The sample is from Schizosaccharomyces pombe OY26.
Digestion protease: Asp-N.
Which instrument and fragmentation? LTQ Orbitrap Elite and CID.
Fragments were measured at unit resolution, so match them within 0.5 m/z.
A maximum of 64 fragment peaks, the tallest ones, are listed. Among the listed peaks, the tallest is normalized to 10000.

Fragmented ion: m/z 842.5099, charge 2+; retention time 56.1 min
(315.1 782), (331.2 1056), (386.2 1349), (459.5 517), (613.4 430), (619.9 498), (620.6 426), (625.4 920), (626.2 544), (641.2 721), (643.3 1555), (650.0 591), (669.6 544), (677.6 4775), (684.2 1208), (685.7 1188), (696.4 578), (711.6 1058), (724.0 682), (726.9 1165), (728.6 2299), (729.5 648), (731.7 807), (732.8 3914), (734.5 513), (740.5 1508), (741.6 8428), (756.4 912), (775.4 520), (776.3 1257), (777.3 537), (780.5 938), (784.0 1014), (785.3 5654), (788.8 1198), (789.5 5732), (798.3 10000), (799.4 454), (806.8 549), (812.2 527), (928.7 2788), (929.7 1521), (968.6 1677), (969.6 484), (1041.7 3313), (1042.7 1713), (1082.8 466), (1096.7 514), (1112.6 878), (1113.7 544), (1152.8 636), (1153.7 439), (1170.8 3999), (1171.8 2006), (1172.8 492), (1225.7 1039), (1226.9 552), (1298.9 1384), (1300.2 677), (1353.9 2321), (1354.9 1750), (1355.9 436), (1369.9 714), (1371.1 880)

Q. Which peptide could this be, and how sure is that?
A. DAQAKELTVRIKKLA
Chance of being right: 99%
Next best: none in contention

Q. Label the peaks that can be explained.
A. b14++ 798.3; b13++ 741.6; y14++ 785.3; b12++ 677.6; y10 1170.8; y9 1041.7; y8 928.7; b12 1353.9; y6 728.6; y10 13C 1171.8; b12 13C 1354.9; y9 13C 1042.7; b6 643.3; y8 13C 929.7; y13-H2O++ 740.5; y11 1298.9; b4 386.2; y12++ 685.7; y6-NH3 711.6; y3 331.2; b11 1225.7; b6-H2O 625.4; b7 756.4; b10 1112.6; b3 315.1; y12 1369.9; y6 13C 729.5; y10-H2O 1152.8; y11++ 650.0; b11 13C 1226.9; b10 13C 1113.7; y4 459.5; b11++ 613.4

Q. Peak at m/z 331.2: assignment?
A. That's y3 at m/z 331.2, in other words the last 3 residues (KLA), charge 1+.

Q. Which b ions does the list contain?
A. b3, b4, b6, b7, b10, b11, b12, b13 and b14.

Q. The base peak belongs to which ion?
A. The ion b14++ gives the peak at m/z 798.3; it corresponds to the first 14 residues (DAQAKELTVRIKKL), charge 2+.